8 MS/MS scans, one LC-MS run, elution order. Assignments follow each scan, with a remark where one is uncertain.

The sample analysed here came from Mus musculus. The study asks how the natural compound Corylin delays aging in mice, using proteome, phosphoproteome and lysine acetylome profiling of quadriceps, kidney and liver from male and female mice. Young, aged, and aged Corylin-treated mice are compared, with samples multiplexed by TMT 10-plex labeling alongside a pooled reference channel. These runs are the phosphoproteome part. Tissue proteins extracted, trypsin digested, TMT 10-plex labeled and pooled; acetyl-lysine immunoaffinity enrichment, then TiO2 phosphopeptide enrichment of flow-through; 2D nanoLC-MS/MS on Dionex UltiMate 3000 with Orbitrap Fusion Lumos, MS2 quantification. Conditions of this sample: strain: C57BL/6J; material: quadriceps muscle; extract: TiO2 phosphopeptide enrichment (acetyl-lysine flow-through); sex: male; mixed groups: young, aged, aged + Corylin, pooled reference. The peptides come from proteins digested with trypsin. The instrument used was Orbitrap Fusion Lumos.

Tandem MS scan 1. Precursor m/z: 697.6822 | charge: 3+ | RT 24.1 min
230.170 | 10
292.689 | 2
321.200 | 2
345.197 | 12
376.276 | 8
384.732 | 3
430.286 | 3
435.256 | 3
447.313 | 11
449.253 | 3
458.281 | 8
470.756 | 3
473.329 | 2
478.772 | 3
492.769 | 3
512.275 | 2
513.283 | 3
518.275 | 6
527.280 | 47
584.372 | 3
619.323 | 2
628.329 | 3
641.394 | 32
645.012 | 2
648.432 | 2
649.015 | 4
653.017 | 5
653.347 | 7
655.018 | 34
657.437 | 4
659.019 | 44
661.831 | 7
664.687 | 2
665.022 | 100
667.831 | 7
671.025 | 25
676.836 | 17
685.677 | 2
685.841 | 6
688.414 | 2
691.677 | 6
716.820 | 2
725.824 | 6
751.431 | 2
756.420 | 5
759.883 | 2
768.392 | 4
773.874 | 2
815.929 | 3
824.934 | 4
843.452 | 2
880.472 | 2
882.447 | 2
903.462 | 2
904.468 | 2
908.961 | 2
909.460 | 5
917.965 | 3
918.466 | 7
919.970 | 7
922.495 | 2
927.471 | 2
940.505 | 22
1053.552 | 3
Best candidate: [+229.1629]-DIPGRESSPS[+79.9663]N[+0.9840]GHAK[+229.1629]
Confidence: probable
Calculated monoisotopic mass: 2090.0199 Da; Protein match: Endonuclease/exonuclease/phosphatase family domain-containing protein 1 (Eepd1, Q3TGW2); Neutral mass: 2090.025 Da; Residues the ladder does not order: P3-R5, S8-S10
Peak assignments:
230.170 | 10 = tag ion
292.689 | 2 = y3^2
321.200 | 2 = y4^2
345.197 | 12 = b1
376.276 | 8 = y1
384.732 | 3 = b5^2
430.286 | 3 = a2
435.256 | 3 = ?
447.313 | 11 = y2
449.253 | 3 = b6^2
458.281 | 8 = b2
470.756 | 3 = ?
473.329 | 2 = ?
478.772 | 3 = ?
492.769 | 3 = b7^2
512.275 | 2 = ?
513.283 | 3 = ?
518.275 | 6 = ?
527.280 | 47 = b8-18^2
584.372 | 3 = y3
619.323 | 2 = b10-98^2
628.329 | 3 = ?
641.394 | 32 = y4
645.012 | 2 = ?
648.432 | 2 = ?
649.015 | 4 = ?
653.017 | 5 = ?
653.347 | 7 = ?
655.018 | 34 = ?
657.437 | 4 = ?
659.019 | 44 = ?
661.831 | 7 = ?
664.687 | 2 = ?
665.022 | 100 = p-98^3
667.831 | 7 = ?
671.025 | 25 = ?
676.836 | 17 = b11-98^2
685.677 | 2 = ?
685.841 | 6 = ?
688.414 | 2 = ?
691.677 | 6 = p-18^3
716.820 | 2 = b11-18^2
725.824 | 6 = b11^2
751.431 | 2 = b5-17
756.420 | 5 = y5
759.883 | 2 = ?
768.392 | 4 = y13-98^2
773.874 | 2 = b13-98^2
815.929 | 3 = ?
824.934 | 4 = y14-98^2
843.452 | 2 = ?
880.472 | 2 = b6-17
882.447 | 2 = ?
903.462 | 2 = ?
904.468 | 2 = ?
908.961 | 2 = ?
909.460 | 5 = ?
917.965 | 3 = ?
918.466 | 7 = ?
919.970 | 7 = ?
922.495 | 2 = y7-98
927.471 | 2 = ?
940.505 | 22 = ?
1053.552 | 3 = b8-18

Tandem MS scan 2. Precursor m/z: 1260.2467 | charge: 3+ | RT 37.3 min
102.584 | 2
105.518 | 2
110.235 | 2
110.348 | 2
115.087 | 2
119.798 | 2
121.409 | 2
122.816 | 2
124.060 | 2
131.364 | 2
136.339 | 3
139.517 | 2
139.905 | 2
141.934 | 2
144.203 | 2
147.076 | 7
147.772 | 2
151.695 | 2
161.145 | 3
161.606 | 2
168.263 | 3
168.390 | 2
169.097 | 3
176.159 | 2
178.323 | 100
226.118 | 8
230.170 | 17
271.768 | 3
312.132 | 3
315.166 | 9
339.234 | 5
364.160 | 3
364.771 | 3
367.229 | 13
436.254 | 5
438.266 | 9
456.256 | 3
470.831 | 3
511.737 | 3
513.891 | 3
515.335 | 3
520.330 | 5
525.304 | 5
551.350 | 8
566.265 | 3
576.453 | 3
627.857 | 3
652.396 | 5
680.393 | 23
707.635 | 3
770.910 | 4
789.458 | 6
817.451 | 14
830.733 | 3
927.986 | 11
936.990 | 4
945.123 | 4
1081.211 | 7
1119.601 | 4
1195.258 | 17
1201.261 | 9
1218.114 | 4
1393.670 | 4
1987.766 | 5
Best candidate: [+229.1629]-HALEHPEPES[+79.9663]EQNGLERPGSGRET[+79.9663]PQPIPAQ picked at isotope +2
Confidence: unlikely
Also possible: [+229.1629]-HALEHPEPESEQNGLERPGS[+79.9663]GRET[+79.9663]PQPIPAQ picked at isotope +2 (unlikely); [+229.1629]-HALEHPEPES[+79.9663]EQNGLERPGS[+79.9663]GRETPQPIPAQ picked at isotope +2 (unlikely); [+229.1629]-HALEHPEPES[+79.9663]EQN[+0.9840]GLERPGS[+79.9663]GRETPQPIPAQ picked at isotope +1 (unlikely)
Protein match: Ankyrin repeat domain-containing protein 2 (Ankrd2, Q9WV06); Neutral mass: 3777.718 Da (M+2 peak)
Peak assignments (first sequence):
102.584 | 2 = ?
105.518 | 2 = ?
110.235 | 2 = ?
110.348 | 2 = ?
115.087 | 2 = ?
119.798 | 2 = ?
121.409 | 2 = ?
122.816 | 2 = ?
124.060 | 2 = ?
131.364 | 2 = ?
136.339 | 3 = ?
139.517 | 2 = ?
139.905 | 2 = ?
141.934 | 2 = ?
144.203 | 2 = ?
147.076 | 7 = y1
147.772 | 2 = ?
151.695 | 2 = ?
161.145 | 3 = ?
161.606 | 2 = ?
168.263 | 3 = ?
168.390 | 2 = ?
169.097 | 3 = ?
176.159 | 2 = ?
178.323 | 100 = ?
226.118 | 8 = ?
230.170 | 17 = tag ion
271.768 | 3 = ?
312.132 | 3 = ?
315.166 | 9 = y3
339.234 | 5 = a1
364.160 | 3 = EHP internal
364.771 | 3 = ?
367.229 | 13 = b1
436.254 | 5 = PQPI internal
438.266 | 9 = b2
456.256 | 3 = GLER internal
470.831 | 3 = ?
511.737 | 3 = ?
513.891 | 3 = ?
515.335 | 3 = ?
520.330 | 5 = ?
525.304 | 5 = y5
551.350 | 8 = b3
566.265 | 3 = ?
576.453 | 3 = ?
627.857 | 3 = ?
652.396 | 5 = a4
680.393 | 23 = b4
707.635 | 3 = ?
770.910 | 4 = ?
789.458 | 6 = a5
817.451 | 14 = b5
830.733 | 3 = ?
927.986 | 11 = ?
936.990 | 4 = ?
945.123 | 4 = ?
1081.211 | 7 = ?
1119.601 | 4 = ?
1195.258 | 17 = ?
1201.261 | 9 = ?
1218.114 | 4 = ?
1393.670 | 4 = ?
1987.766 | 5 = ?

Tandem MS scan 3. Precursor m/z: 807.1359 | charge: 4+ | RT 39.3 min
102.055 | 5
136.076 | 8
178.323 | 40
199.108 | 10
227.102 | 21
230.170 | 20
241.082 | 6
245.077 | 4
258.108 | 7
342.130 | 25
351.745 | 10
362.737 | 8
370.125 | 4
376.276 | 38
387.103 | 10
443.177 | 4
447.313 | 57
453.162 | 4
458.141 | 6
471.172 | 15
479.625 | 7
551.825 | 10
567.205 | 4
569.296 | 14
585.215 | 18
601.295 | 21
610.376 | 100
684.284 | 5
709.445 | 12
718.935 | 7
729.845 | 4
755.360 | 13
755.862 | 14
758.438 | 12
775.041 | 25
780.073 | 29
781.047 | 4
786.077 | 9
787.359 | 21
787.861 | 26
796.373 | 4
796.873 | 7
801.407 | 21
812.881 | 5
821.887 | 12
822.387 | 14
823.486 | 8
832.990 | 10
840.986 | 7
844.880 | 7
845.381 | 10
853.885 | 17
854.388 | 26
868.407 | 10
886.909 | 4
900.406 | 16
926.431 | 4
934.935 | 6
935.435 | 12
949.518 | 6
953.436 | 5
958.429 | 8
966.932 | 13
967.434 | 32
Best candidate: [+229.1629]-QREPTM[+15.9949]QW[+31.9898]QEDPEPEDENVYAK[+229.1629]
Confidence: unlikely
Neutral mass: 3224.514 Da
Peak assignments:
102.055 | 5 = immonium E
136.076 | 8 = immonium Y
178.323 | 40 = ?
199.108 | 10 = ?
227.102 | 21 = ?
230.170 | 20 = tag ion
241.082 | 6 = ?
245.077 | 4 = ?
258.108 | 7 = ?
342.130 | 25 = EDP internal
351.745 | 10 = ?
362.737 | 8 = ?
370.125 | 4 = ?
376.276 | 38 = y1
387.103 | 10 = ?
443.177 | 4 = ?
447.313 | 57 = y2
453.162 | 4 = ?
458.141 | 6 = ?
471.172 | 15 = EDPE internal
479.625 | 7 = ?
551.825 | 10 = ?
567.205 | 4 = ?
569.296 | 14 = ?
585.215 | 18 = PEDEN internal
601.295 | 21 = ?
610.376 | 100 = y3
684.284 | 5 = PEDENV internal
709.445 | 12 = y4
718.935 | 7 = ?
729.845 | 4 = ?
755.360 | 13 = ?
755.862 | 14 = ?
758.438 | 12 = ?
775.041 | 25 = ?
780.073 | 29 = ?
781.047 | 4 = ?
786.077 | 9 = ?
787.359 | 21 = b10-18^2
787.861 | 26 = b10-17^2
796.373 | 4 = b10^2
796.873 | 7 = b10^2 13C
801.407 | 21 = ?
812.881 | 5 = ?
821.887 | 12 = ?
822.387 | 14 = ?
823.486 | 8 = y5
832.990 | 10 = ?
840.986 | 7 = ?
844.880 | 7 = b11-18^2
845.381 | 10 = b11-18^2 13C
853.885 | 17 = b11^2
854.388 | 26 = b11^2 13C
868.407 | 10 = ?
886.909 | 4 = ?
900.406 | 16 = ?
926.431 | 4 = ?
934.935 | 6 = ?
935.435 | 12 = ?
949.518 | 6 = ?
953.436 | 5 = ?
958.429 | 8 = b13-17^2
966.932 | 13 = b13^2
967.434 | 32 = ?

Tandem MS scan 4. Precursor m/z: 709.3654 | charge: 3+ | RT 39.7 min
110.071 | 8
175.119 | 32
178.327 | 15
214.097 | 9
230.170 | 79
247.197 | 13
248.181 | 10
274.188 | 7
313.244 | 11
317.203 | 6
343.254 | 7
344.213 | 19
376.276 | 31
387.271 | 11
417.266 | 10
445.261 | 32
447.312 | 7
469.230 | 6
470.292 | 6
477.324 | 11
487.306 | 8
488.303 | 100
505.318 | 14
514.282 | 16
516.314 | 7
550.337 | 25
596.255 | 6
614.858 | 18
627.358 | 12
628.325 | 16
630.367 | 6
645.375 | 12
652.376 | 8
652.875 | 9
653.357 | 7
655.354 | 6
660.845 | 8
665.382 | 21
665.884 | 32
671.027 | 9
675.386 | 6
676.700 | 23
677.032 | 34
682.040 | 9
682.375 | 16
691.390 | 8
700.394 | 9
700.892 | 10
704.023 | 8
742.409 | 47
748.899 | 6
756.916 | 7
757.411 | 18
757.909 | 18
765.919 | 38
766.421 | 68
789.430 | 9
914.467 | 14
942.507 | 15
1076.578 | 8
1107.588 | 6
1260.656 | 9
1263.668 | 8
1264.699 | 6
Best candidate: [+229.1629]-NTC[+45.9877]NSTEK[+229.1629]PEELVR picked at isotope +2
Confidence: probable
Also possible: [+229.1629]-NTC[+45.9877]N[+0.9840]STEK[+229.1629]PEELVR picked at isotope +1 (unlikely)
Calculated monoisotopic mass: 2123.0757 Da; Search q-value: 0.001; Protein match: CapZ-interacting protein (Rcsd1, Q3UZA1); Neutral mass: 2125.074 Da (M+2 peak); Residues the ladder does not order: N4-S5, P9-E10
Peak assignments (first sequence):
110.071 | 8 = ?
175.119 | 32 = y1
178.327 | 15 = ?
214.097 | 9 = ?
230.170 | 79 = tag ion
247.197 | 13 = ?
248.181 | 10 = ?
274.188 | 7 = y2
313.244 | 11 = ?
317.203 | 6 = ?
343.254 | 7 = ?
344.213 | 19 = b1
376.276 | 31 = ?
387.271 | 11 = y3
417.266 | 10 = a2
445.261 | 32 = b2
447.312 | 7 = ?
469.230 | 6 = PEEL internal
470.292 | 6 = ?
477.324 | 11 = ?
487.306 | 8 = ?
488.303 | 100 = ?
505.318 | 14 = ?
514.282 | 16 = ?
516.314 | 7 = y4
550.337 | 25 = y7^2
596.255 | 6 = ?
614.858 | 18 = y8^2
627.358 | 12 = ?
628.325 | 16 = y5-17
630.367 | 6 = ?
645.375 | 12 = ?
652.376 | 8 = ?
652.875 | 9 = ?
653.357 | 7 = ?
655.354 | 6 = ?
660.845 | 8 = ?
665.382 | 21 = y9^2
665.884 | 32 = y9^2 13C
671.027 | 9 = ?
675.386 | 6 = STEK[+229.1629] internal
676.700 | 23 = ?
677.032 | 34 = ?
682.040 | 9 = ?
682.375 | 16 = ?
691.390 | 8 = ?
700.394 | 9 = ?
700.892 | 10 = ?
704.023 | 8 = ?
742.409 | 47 = y6
748.899 | 6 = ?
756.916 | 7 = y11-18^2
757.411 | 18 = y11-17^2
757.909 | 18 = y11-17^2 13C
765.919 | 38 = y11^2
766.421 | 68 = y11^2 13C
789.430 | 9 = ?
914.467 | 14 = ?
942.507 | 15 = ?
1076.578 | 8 = ?
1107.588 | 6 = ?
1260.656 | 9 = ?
1263.668 | 8 = ?
1264.699 | 6 = ?

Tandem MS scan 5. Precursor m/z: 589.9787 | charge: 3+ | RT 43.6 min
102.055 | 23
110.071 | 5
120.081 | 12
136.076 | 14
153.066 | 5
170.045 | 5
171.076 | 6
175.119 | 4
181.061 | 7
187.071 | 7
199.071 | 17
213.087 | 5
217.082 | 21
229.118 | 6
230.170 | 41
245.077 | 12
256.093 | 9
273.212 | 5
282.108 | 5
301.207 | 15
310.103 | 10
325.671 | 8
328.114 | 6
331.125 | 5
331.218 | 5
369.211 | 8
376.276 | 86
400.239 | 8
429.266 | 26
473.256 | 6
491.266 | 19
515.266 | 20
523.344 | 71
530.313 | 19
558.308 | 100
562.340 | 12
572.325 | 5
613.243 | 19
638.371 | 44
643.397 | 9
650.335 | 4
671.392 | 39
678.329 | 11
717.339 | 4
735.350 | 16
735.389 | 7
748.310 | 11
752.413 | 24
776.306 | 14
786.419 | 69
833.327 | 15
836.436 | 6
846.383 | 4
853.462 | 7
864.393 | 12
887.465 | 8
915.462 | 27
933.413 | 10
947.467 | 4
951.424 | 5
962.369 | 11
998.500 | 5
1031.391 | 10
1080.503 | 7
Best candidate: [+229.1629]-AQEIDQ[+0.9840]TNDFK[+229.1629]
Confidence: probable
Calculated monoisotopic mass: 1766.9092 Da; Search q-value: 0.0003; Protein match: Isovaleryl-CoA dehydrogenase, mitochondrial (Ivd, Q9JHI5); Neutral mass: 1766.914 Da; Residues the ladder does not order: none
Peak assignments:
102.055 | 23 = immonium E
110.071 | 5 = ?
120.081 | 12 = immonium F
136.076 | 14 = ?
153.066 | 5 = ?
170.045 | 5 = ?
171.076 | 6 = ?
175.119 | 4 = ?
181.061 | 7 = ?
187.071 | 7 = ?
199.071 | 17 = ?
213.087 | 5 = ?
217.082 | 21 = DQ[+0.9840]-28 internal
229.118 | 6 = ID internal
230.170 | 41 = tag ion
245.077 | 12 = DQ[+0.9840] internal
256.093 | 9 = ?
273.212 | 5 = a1
282.108 | 5 = ?
301.207 | 15 = b1
310.103 | 10 = ?
325.671 | 8 = ?
328.114 | 6 = ?
331.125 | 5 = TND internal
331.218 | 5 = ?
369.211 | 8 = ?
376.276 | 86 = y1
400.239 | 8 = ?
429.266 | 26 = b2
473.256 | 6 = ?
491.266 | 19 = ?
515.266 | 20 = ?
523.344 | 71 = y2
530.313 | 19 = a3
558.308 | 100 = b3
562.340 | 12 = ?
572.325 | 5 = ?
613.243 | 19 = ?
638.371 | 44 = y3
643.397 | 9 = a4
650.335 | 4 = ?
671.392 | 39 = b4
678.329 | 11 = ?
717.339 | 4 = ?
735.350 | 16 = ?
735.389 | 7 = y4-17
748.310 | 11 = ?
752.413 | 24 = y4
776.306 | 14 = ?
786.419 | 69 = b5
833.327 | 15 = ?
836.436 | 6 = y5-17
846.383 | 4 = ?
853.462 | 7 = y5
864.393 | 12 = ?
887.465 | 8 = a6
915.462 | 27 = b6
933.413 | 10 = ?
947.467 | 4 = ?
951.424 | 5 = ?
962.369 | 11 = ?
998.500 | 5 = b7-18
1031.391 | 10 = ?
1080.503 | 7 = y7-17

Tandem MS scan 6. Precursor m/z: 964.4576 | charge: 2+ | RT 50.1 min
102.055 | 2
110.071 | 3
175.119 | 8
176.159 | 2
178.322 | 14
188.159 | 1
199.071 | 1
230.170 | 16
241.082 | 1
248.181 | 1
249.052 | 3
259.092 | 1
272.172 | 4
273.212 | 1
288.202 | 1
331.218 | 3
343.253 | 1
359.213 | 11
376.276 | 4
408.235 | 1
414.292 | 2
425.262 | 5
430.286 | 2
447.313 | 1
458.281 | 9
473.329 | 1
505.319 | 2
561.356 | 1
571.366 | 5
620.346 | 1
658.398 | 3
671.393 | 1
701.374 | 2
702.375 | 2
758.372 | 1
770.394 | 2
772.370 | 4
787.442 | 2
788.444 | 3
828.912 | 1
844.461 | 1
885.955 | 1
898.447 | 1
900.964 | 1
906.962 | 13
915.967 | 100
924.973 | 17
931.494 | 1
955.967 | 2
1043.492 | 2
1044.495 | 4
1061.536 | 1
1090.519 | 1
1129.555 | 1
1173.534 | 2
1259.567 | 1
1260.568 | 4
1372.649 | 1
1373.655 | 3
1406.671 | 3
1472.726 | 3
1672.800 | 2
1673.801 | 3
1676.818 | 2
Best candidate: [+229.1629]-EVLSQ[+0.9840]GS[+79.9663]ESFEHIR
Confidence: probable
Calculated monoisotopic mass: 1926.8927 Da; Protein match: Cardiomyopathy-associated protein 5 (Cmya5, Q70KF4); Neutral mass: 1926.901 Da; Residues the ladder does not order: S7-S9, F10-E11
Peak assignments:
102.055 | 2 = immonium E
110.071 | 3 = immonium H
175.119 | 8 = y1
176.159 | 2 = ?
178.322 | 14 = ?
188.159 | 1 = ?
199.071 | 1 = ?
230.170 | 16 = tag ion
241.082 | 1 = ?
248.181 | 1 = ?
249.052 | 3 = ?
259.092 | 1 = ?
272.172 | 4 = ?
273.212 | 1 = ?
288.202 | 1 = y2
331.218 | 3 = a1
343.253 | 1 = ?
359.213 | 11 = b1
376.276 | 4 = ?
408.235 | 1 = y3-17
414.292 | 2 = ?
425.262 | 5 = y3
430.286 | 2 = a2
447.313 | 1 = ?
458.281 | 9 = b2
473.329 | 1 = ?
505.319 | 2 = ?
561.356 | 1 = ?
571.366 | 5 = b3
620.346 | 1 = ?
658.398 | 3 = b4
671.393 | 1 = ?
701.374 | 2 = y5
702.375 | 2 = ?
758.372 | 1 = ?
770.394 | 2 = y6-18
772.370 | 4 = ?
787.442 | 2 = b5
788.444 | 3 = ?
828.912 | 1 = ?
844.461 | 1 = b6
885.955 | 1 = ?
898.447 | 1 = ?
900.964 | 1 = ?
906.962 | 13 = ?
915.967 | 100 = ?
924.973 | 17 = ?
931.494 | 1 = ?
955.967 | 2 = ?
1043.492 | 2 = y9-98
1044.495 | 4 = ?
1061.536 | 1 = ?
1090.519 | 1 = ?
1129.555 | 1 = b9-98
1173.534 | 2 = ?
1259.567 | 1 = y11-98
1260.568 | 4 = ?
1372.649 | 1 = y12-98
1373.655 | 3 = ?
1406.671 | 3 = ?
1472.726 | 3 = ?
1672.800 | 2 = ?
1673.801 | 3 = ?
1676.818 | 2 = ?

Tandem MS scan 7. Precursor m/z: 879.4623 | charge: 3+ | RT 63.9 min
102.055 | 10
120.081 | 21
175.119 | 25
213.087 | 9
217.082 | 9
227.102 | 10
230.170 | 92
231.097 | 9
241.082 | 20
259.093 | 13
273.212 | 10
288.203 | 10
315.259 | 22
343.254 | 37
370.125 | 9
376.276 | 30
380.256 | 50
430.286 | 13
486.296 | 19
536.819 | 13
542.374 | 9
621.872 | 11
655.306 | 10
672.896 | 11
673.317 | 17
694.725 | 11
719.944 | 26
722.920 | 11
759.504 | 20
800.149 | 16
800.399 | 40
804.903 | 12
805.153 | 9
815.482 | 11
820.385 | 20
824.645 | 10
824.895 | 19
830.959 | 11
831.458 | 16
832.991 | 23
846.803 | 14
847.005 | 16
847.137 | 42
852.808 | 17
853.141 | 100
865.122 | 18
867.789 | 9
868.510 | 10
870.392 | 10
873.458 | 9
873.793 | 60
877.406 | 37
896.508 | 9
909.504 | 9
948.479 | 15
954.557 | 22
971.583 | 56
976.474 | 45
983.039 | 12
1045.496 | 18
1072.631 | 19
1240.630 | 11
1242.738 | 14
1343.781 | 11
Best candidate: [+229.1629]-LSY[+79.9663]FGVSETTGLTPDQVK[+229.1629]R
Confidence: confident
Calculated monoisotopic mass: 2635.3664 Da; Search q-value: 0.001; Protein match: Sarcoplasmic/endoplasmic reticulum calcium ATPase 1 (Atp2a1, Q8R429); Neutral mass: 2635.365 Da; Cleavage: one end was not made by the enzyme; Residues the ladder does not order: S7-E8, G11-L12, P14-D15, Q16-K18
Peak assignments:
102.055 | 10 = immonium E
120.081 | 21 = immonium F
175.119 | 25 = y1
213.087 | 9 = PD internal
217.082 | 9 = SE internal
227.102 | 10 = ?
230.170 | 92 = tag ion
231.097 | 9 = ET internal
241.082 | 20 = ?
259.093 | 13 = ?
273.212 | 10 = ?
288.203 | 10 = ?
315.259 | 22 = a1
343.254 | 37 = b1
370.125 | 9 = ?
376.276 | 30 = ?
380.256 | 50 = y4^2
430.286 | 13 = b2
486.296 | 19 = y6^2
536.819 | 13 = y7^2
542.374 | 9 = ?
621.872 | 11 = y9^2
655.306 | 10 = b3-18
672.896 | 11 = ?
673.317 | 17 = b3
694.725 | 11 = ?
719.944 | 26 = ?
722.920 | 11 = y11^2
759.504 | 20 = y4
800.149 | 16 = ?
800.399 | 40 = ?
804.903 | 12 = ?
805.153 | 9 = ?
815.482 | 11 = ?
820.385 | 20 = b4
824.645 | 10 = ?
824.895 | 19 = ?
830.959 | 11 = y13^2
831.458 | 16 = y13^2 13C
832.991 | 23 = ?
846.803 | 14 = p-98^3
847.005 | 16 = ?
847.137 | 42 = ?
852.808 | 17 = ?
853.141 | 100 = ?
865.122 | 18 = ?
867.789 | 9 = ?
868.510 | 10 = ?
870.392 | 10 = ?
873.458 | 9 = p-18^3
873.793 | 60 = p-17^3
877.406 | 37 = b5
896.508 | 9 = ?
909.504 | 9 = ?
948.479 | 15 = a6
954.557 | 22 = y6-17
971.583 | 56 = y6
976.474 | 45 = b6
983.039 | 12 = ?
1045.496 | 18 = b7-18
1072.631 | 19 = y7
1240.630 | 11 = ?
1242.738 | 14 = y9
1343.781 | 11 = y10

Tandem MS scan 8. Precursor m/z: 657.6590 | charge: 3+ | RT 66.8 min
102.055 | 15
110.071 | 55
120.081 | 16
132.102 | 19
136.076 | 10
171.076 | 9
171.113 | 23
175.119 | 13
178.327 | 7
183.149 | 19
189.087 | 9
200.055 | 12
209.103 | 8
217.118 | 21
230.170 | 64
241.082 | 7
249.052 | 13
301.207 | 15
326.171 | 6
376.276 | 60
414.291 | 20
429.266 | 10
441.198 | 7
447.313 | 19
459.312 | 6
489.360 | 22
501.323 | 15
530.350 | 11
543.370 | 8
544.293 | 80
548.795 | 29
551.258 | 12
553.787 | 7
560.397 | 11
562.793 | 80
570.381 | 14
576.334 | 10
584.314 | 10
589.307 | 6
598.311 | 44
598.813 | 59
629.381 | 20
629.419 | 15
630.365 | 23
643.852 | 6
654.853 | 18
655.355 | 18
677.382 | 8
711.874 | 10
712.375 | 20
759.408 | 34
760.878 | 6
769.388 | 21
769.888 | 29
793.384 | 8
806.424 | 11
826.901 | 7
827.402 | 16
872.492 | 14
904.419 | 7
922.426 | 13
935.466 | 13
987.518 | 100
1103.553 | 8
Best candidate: no reliable match
Neutral mass: 1969.955 Da